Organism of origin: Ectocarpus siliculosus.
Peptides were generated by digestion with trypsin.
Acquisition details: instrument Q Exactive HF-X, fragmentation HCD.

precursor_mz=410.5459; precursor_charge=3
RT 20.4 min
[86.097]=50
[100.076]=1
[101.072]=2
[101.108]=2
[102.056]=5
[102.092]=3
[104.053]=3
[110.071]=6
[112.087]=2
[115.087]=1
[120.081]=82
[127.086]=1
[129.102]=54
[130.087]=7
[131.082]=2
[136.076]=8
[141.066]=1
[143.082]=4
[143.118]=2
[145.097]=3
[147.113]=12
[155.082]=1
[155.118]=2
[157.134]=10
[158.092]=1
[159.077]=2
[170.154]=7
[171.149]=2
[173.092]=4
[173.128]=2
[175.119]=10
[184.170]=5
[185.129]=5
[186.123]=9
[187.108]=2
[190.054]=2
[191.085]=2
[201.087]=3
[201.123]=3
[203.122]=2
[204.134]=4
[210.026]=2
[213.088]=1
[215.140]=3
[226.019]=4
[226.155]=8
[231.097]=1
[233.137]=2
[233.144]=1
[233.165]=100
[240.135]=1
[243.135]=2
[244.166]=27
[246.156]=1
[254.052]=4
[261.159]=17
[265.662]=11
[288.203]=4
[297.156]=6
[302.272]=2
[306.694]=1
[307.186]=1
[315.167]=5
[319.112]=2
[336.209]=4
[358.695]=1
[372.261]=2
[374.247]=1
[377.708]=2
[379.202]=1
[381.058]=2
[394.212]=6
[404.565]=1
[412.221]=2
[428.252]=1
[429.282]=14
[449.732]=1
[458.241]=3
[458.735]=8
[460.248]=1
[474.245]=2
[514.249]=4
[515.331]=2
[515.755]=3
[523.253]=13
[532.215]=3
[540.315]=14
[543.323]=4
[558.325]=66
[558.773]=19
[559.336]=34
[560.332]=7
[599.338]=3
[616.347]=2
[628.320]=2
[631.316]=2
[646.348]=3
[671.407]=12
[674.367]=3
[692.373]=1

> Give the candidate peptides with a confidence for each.
LAEEAADQRAR
P(correct): 0.99
Other possibilities: n/a

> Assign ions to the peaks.
ion	m/z
immonium L/I	86.097
immonium Q	101.072
immonium E	102.056
immonium R-NH3	112.087
a2	157.134
y1-NH3	158.092
y1	175.119
b2	185.129
y2	246.156
y4^2	265.662
y6^2	358.695
y7^2	394.212
y8-H2O^2	449.732
y8^2	458.735
b5	514.249
y9^2	523.253
y10^2	558.773
y5-NH3	628.320

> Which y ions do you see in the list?
y1, y2, y4, y6, y7, y8, y9 and y10.